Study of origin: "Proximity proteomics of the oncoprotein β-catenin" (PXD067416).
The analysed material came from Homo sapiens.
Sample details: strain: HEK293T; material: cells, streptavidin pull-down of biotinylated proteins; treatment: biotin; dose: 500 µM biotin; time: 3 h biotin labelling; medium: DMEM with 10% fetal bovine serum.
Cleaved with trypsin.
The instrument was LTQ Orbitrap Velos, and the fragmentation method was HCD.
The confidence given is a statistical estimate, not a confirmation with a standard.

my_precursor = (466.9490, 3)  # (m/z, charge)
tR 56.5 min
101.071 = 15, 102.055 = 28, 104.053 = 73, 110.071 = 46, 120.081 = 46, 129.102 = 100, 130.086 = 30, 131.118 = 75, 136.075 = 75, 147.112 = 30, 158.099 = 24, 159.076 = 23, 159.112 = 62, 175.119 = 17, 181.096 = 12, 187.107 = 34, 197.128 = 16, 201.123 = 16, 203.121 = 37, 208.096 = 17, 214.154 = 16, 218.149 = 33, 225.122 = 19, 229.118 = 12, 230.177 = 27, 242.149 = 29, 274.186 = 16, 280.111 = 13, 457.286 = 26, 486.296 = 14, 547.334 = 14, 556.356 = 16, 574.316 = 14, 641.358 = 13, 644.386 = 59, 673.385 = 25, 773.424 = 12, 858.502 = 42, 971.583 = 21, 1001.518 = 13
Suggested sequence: LQSVLGKVNEIAK (0.99)
Mods: none
Elemental formula: C62H111N17O19
Calculated monoisotopic mass: 1397.8242 Da
Mass error: +0.7 ppm
Matched intensity: 36%
Backbone bonds with an ion: 7 of 12
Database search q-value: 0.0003
Annotated peaks:
101.071 = 15 <Imm-Q>, 102.055 = 28 <Imm-E>, 104.053 = 73 <unknown>, 110.071 = 46 <unknown>, 120.081 = 46 <unknown>, 129.102 = 100 <y1-H2O>, 130.086 = 30 <y1-NH3>, 131.118 = 75 <unknown>, 136.075 = 75 <unknown>, 147.112 = 30 <y1>, 158.099 = 24 <unknown>, 159.076 = 23 <unknown>, 159.112 = 62 <unknown>, 175.119 = 17 <unknown>, 181.096 = 12 <unknown>, 187.107 = 34 <unknown>, 197.128 = 16 <unknown>, 201.123 = 16 <y2-NH3>, 203.121 = 37 <unknown>, 208.096 = 17 <unknown>, 214.154 = 16 <a2>, 218.149 = 33 <y2>, 225.122 = 19 <b2-NH3>, 229.118 = 12 <unknown>, 230.177 = 27 <unknown>, 242.149 = 29 <b2>, 274.186 = 16 <unknown>, 280.111 = 13 <unknown>, 457.286 = 26 <unknown>, 486.296 = 14 <y9++>, 547.334 = 14 <unknown>, 556.356 = 16 <unknown>, 574.316 = 14 <y5>, 641.358 = 13 <unknown>, 644.386 = 59 <unknown>, 673.385 = 25 <y6>, 773.424 = 12 <unknown>, 858.502 = 42 <y8>, 971.583 = 21 <y9>, 1001.518 = 13 <unknown>